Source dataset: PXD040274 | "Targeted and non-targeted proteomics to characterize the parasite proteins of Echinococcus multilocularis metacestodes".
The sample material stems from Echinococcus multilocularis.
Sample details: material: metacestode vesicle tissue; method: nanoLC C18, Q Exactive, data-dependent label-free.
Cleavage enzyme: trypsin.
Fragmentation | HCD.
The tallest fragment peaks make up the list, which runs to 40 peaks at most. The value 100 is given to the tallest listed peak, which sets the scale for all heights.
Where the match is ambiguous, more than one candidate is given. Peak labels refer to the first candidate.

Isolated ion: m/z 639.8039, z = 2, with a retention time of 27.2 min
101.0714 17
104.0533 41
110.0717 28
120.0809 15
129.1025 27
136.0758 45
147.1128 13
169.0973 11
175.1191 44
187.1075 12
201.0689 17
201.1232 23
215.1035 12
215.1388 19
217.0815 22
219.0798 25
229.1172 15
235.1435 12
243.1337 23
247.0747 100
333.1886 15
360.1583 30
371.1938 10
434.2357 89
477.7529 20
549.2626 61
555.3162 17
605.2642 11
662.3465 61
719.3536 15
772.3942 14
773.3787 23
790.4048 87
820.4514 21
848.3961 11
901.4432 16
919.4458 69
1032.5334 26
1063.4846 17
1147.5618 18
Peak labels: 101.0714 is Imm-Q, 104.0533 is Imm-M, 175.1191 is y1, 201.1232 is internal DL-CO, 215.1388 is internal LE-CO, 217.0815 is internal DT, 219.0798 is a2, 229.1172 is internal DL, 243.1337 is internal LE, 247.0747 is b2, 333.1886 is y3, 360.1583 is b3, 371.1938 is internal LEQ, 434.2357 is y4, 549.2626 is y5, 662.3465 is y6, 772.3942 is y7-H2O, 773.3787 is y7-NH3, 790.4048 is y7, 901.4432 is y8-H2O, 919.4458 is y8, 1032.5334 is y9, 1147.5618 is y10
Top hit: MDLEQIDTGTR 0.99
Chemical formula: C51H87N15O21S
Calculated mass: 1277.5922 Da
Share of listed intensity explained: 74%
Organism: Echinococcus multilocularis
Order taken from the database: G9-T10